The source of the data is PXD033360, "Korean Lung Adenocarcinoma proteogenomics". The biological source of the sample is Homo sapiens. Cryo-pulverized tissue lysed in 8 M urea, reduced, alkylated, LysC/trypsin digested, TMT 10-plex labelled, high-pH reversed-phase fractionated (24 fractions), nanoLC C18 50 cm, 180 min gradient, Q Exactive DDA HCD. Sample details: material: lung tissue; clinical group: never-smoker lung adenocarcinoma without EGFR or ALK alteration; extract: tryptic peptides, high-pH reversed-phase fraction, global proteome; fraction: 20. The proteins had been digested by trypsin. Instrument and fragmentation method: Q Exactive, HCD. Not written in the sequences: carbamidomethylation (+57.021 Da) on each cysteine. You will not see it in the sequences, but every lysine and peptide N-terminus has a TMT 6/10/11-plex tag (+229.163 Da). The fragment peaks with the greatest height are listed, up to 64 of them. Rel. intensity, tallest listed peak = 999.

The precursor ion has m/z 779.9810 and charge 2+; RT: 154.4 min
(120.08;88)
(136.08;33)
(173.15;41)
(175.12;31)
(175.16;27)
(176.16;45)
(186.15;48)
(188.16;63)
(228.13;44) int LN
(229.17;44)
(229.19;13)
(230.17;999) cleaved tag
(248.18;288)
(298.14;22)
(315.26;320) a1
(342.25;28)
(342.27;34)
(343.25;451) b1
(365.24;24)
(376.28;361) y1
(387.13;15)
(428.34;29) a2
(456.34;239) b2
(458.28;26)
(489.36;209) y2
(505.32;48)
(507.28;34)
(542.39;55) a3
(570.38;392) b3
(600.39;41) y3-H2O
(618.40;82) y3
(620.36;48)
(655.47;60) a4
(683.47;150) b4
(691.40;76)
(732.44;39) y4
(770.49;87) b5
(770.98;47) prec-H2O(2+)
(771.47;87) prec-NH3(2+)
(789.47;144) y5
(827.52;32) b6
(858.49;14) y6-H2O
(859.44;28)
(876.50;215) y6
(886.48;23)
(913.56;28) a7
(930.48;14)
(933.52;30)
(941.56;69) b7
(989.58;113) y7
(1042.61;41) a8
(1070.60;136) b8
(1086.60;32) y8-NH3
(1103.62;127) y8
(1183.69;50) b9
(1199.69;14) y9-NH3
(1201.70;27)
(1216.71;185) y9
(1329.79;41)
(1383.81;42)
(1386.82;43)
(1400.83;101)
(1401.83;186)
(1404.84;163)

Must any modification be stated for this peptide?
No modifications to list.

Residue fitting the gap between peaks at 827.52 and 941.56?
Measured gap 114.04 versus residue mass 114.04: a match to asparagine (N).

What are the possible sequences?
- ILNLSGNELK, very high

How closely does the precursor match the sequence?
Calculated m/z: 779.9821; error: -1.4 ppm.